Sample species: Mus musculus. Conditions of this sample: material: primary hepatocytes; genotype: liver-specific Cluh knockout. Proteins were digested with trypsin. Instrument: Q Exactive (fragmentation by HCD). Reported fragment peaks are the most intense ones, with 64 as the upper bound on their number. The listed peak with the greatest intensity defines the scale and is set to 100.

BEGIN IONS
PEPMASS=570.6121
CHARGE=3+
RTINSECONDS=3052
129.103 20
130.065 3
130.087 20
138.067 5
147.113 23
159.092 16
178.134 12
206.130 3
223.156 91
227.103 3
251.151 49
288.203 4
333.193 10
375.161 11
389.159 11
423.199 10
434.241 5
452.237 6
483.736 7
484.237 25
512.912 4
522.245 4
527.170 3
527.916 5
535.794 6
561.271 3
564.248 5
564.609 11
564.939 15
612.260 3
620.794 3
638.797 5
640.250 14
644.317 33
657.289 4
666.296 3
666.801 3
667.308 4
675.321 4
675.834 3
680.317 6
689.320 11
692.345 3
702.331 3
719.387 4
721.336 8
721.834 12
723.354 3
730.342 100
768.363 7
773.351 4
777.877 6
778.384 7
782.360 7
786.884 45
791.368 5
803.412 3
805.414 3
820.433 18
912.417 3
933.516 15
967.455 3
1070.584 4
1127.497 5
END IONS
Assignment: HIGDGC[Carbamidomethyl]HLTRETWK [almost certain]
Mods: carbamidomethylation on C6 | Molecular formula: C73H112N24O22S | Error: +2.4 ppm | Explained intensity: 78% | Backbone bonds with an ion: 10 of 13 | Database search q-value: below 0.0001 | Taxon: Mus musculus | Neutral mass: 1708.814 Da | Residues the ladder does not order: G3-D4, G5-C6, R10-E11
Explained peaks: 147.11 y1; 333.19 y2; 434.24 y3; 719.39 y5; 820.43 y6; 933.52 y7; 1070.58 y8; 535.79 y8++; 644.32 y10++; 730.34 y12++; 786.88 y13++; 251.15 b2; 423.20 b4; 640.25 b6; 389.16 b7++; 638.80 b11++; 689.32 b12++; 782.36 b13++; 129.10 y1-H2O; 130.09 y1-NH3; 803.41 y6-NH3; 721.34 y12-H2O++; 721.83 y12-NH3++; 777.88 y13-H2O++; 680.32 b12-H2O++; 773.35 b13-H2O++; 223.16 a2; 612.26 a6; 564.61 parent-H2O+++; 564.94 parent-NH3+++; 159.09 Imm-W; 778.38 y13-H2O++ isotope